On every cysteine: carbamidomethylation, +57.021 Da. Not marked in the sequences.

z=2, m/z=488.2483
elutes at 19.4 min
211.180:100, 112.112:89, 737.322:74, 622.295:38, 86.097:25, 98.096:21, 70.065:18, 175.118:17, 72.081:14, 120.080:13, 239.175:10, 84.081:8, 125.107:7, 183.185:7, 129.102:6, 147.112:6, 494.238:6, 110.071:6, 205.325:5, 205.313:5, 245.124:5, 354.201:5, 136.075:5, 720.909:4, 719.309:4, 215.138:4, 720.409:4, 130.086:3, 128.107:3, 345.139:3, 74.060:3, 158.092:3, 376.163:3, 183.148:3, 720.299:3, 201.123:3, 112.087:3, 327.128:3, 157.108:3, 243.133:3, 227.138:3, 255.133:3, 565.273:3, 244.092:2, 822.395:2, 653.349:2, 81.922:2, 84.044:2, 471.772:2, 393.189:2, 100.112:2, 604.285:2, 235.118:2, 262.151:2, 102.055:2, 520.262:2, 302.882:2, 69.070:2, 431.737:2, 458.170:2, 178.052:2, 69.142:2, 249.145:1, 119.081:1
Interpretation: [+26.0157]-VIDGATMSR [0.85]
Mods: an acetaldehyde adduct on the N-terminus
Error: -3.6 ppm
Explained intensity: 59%
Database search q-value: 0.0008
Protein: Lipoamide acyltransferase component of branched-chain alpha-keto acid dehydrogenase complex, mitochondrial (Dbt, P53395)
Position in protein: 454-462
Order taken from the database: V1-I2
Peaks accounted for:
| m/z | ion |
|---|---|
| 72.08 | imm(V) |
| 74.06 | imm(T) |
| 86.10 | imm(L/I) |
| 98.10 | a1+ |
| 112.09 | imm(R-NH3) |
| 157.11 | y1-H2O+ |
| 158.09 | y1-NH3+ |
| 175.12 | y1+ |
| 211.18 | a2+ |
| 239.18 | b2+ |
| 244.09 | internal DGA |
| 245.12 | y2-NH3+ |
| 262.15 | y2+ |
| 345.14 | internal DGAT |
| 354.20 | b3+ |
| 376.16 | y3-NH3+ |
| 393.19 | y3+ |
| 494.24 | y4+ |
| 565.27 | y5+ |
| 604.29 | y6-H2O+ |
| 622.30 | y6+ |
| 719.31 | y7-H2O+ |
| 720.30 | y7-NH3+ |
| 737.32 | y7+ |

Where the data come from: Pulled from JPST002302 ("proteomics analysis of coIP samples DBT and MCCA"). The sample derives from Mus musculus. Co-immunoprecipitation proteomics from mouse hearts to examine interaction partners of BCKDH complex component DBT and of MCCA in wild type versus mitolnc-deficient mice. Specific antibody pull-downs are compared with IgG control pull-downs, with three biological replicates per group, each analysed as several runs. Recorded for this sample: treatment: anti-DBT antibody pull-down. Protein cleavage by trypsin. Tandem mass spectra were obtained on Q Exactive by means of HCD fragmentation.